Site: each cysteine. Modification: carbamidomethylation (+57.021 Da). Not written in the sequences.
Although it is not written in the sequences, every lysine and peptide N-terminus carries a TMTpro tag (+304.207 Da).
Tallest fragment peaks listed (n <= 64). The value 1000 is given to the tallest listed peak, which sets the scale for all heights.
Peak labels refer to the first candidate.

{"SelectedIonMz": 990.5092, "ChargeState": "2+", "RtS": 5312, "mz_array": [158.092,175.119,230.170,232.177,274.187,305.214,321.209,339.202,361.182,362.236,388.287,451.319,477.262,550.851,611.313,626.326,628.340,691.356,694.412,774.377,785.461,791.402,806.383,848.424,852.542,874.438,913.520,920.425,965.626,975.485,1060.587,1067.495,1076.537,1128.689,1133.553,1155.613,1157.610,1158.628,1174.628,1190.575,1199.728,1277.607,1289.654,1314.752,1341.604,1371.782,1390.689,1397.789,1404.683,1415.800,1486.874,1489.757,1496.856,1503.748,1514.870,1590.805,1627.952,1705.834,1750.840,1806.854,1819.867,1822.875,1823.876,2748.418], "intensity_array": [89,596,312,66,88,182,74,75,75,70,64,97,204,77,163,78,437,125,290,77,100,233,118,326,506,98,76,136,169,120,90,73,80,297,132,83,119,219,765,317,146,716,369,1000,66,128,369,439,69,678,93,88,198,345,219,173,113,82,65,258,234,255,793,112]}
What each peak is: [(175.119, "y1 +R"), (274.187, "y2 +V"), (785.461, "y7"), (913.520, "y8 +Q"), (1060.587, "y9 +F"), (1174.628, "y10 +N"), (1289.654, "y11 +D"), (1404.683, "y12 +N(+0.98)"), (1503.748, "y13 +V"), (362.236, "b1 +G"), (477.262, "b2 +D"), (691.356, "b4 +VN(+0.98)"), (806.383, "b5 +D"), (920.425, "b6 +N"), (1067.495, "b7 +F"), (158.092, "y1-17"), (1157.610, "y10-17"), (305.214, "cleaved tag")]
Proposed peptides:
1. GDVN(+0.98)DNFQGVLQNVR, probability 0.99
Modified residues: deamidation on N4 | Molecular formula: C78[13C]7H135N23[15N]2O29 | Monoisotopic mass: 1979.0033 Da | Mass error: +0.3 ppm | Share of listed intensity explained: 25% | Backbone bonds with an ion: 10 of 14 | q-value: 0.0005 | From protein: Thrombospondin-1 (Thbs1, P35441) | Position in protein: 202-216 | Measured neutral mass: 1979.004 Da

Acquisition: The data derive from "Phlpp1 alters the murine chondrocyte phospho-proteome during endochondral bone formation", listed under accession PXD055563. This sample is of Mus musculus origin. Conditions of this sample: material: chondrocytes; extract: total protein (unenriched); fraction: 07. Proteolysis was carried out with trypsin. Instrument: Orbitrap Fusion Lumos.